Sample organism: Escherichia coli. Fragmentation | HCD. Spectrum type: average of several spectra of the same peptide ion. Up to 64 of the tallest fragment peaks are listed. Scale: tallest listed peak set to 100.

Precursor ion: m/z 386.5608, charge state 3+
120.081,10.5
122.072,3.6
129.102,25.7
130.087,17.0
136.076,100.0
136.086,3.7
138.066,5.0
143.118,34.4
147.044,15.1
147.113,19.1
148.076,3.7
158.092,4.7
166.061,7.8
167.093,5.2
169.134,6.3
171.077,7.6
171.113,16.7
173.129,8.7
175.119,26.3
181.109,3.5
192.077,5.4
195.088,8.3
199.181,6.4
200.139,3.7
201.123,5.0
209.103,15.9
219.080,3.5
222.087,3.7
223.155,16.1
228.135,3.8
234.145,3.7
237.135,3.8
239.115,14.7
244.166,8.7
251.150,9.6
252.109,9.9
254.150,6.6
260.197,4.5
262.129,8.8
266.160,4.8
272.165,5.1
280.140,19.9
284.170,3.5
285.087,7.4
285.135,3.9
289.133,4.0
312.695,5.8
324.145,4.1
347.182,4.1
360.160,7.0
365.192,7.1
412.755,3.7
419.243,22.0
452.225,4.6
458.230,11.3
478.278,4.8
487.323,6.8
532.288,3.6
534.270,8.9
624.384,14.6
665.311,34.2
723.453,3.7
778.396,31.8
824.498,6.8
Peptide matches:
- YGLTVHNLLK (prob. 0.99)
Modifications: none; Formula: C54H88N14O14; Protein's organism: Escherichia coli; Order taken from the database: Y1-L3, N7-L8
Assigned peaks:
mz,ion
129.10,y1-H2O+
130.09,y1-NH3+
136.08,immonium Y
147.11,y1+
244.17,y4++
254.15,GLT-H2O internal
260.20,y2+
272.17,GLT internal
312.70,y5++
365.19,HNL internal
412.76,y7++
452.23,TVHN internal
478.28,HNLL internal
487.32,y4+
624.38,y5+
723.45,y6+
824.50,y7+